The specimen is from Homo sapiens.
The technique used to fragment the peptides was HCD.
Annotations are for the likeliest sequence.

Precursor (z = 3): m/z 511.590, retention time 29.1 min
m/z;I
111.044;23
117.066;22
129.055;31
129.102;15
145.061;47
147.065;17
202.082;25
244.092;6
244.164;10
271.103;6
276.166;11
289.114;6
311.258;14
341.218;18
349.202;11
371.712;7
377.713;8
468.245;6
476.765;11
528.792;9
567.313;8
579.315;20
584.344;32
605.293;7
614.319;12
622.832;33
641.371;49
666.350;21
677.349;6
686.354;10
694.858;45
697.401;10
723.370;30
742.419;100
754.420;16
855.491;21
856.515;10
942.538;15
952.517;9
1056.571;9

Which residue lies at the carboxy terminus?
Lysine [K].

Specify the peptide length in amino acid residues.
It has 16 residues.

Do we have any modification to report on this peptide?
No reportable modification.

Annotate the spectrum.
y2 +PK 244.16 | y3 +P 341.22 | y6 +GSR 641.37 | y7 +T 742.42 | y7++ 371.71 | y9 +SL 942.54 | y10 +N 1056.57 | y10++ 528.79 | y11++ +T 579.32 | y12++ +S 622.83 | y13++ +S 666.35 | y14++ +G 694.86 | y15++ +G 723.37 | b2 +SG 145.06 | b3 +G 202.08 | b4 +S 289.11 | y1-H2O 129.10 | y12-NH3++ 614.32 | b4-H2O 271.10 | a2 117.07

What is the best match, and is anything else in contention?
SGGSSTNSLTGSRPPK [highly likely]

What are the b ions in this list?
b2, b3 and b4.